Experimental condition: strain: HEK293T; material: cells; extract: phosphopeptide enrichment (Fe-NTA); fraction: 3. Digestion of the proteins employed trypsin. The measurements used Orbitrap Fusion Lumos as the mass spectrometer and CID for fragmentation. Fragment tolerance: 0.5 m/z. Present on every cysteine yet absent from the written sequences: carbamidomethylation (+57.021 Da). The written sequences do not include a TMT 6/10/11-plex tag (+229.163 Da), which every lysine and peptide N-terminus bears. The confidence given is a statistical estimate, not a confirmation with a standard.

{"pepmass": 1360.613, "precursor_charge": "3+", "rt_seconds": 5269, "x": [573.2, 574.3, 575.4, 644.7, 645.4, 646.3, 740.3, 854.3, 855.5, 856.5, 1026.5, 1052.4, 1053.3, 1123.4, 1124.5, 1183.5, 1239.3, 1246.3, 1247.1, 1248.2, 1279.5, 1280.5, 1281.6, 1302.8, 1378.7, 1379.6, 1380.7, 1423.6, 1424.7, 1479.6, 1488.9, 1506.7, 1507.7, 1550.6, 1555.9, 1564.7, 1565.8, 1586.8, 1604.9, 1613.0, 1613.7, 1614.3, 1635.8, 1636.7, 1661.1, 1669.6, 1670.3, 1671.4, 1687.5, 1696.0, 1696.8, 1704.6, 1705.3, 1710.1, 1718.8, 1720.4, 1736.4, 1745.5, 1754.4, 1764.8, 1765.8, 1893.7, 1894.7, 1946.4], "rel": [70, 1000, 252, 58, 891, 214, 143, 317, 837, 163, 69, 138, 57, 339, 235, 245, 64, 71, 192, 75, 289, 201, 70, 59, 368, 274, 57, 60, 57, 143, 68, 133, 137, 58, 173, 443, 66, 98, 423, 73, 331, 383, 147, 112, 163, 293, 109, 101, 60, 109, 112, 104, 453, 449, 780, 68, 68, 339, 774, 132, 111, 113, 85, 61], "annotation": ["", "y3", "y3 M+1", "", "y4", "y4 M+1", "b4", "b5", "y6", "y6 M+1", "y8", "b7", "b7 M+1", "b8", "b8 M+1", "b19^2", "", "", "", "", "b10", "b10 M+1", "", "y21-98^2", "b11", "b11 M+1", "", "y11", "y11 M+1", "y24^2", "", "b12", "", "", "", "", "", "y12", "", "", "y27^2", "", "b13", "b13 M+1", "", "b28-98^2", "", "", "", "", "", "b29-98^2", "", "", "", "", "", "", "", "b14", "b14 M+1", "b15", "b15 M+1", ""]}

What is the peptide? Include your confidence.
YM(+15.99)AENPTAGVVQEEEEDNLEYDS(+79.97)DGNPIAPTK
Match probability: 98%

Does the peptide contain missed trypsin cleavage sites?
No site was missed.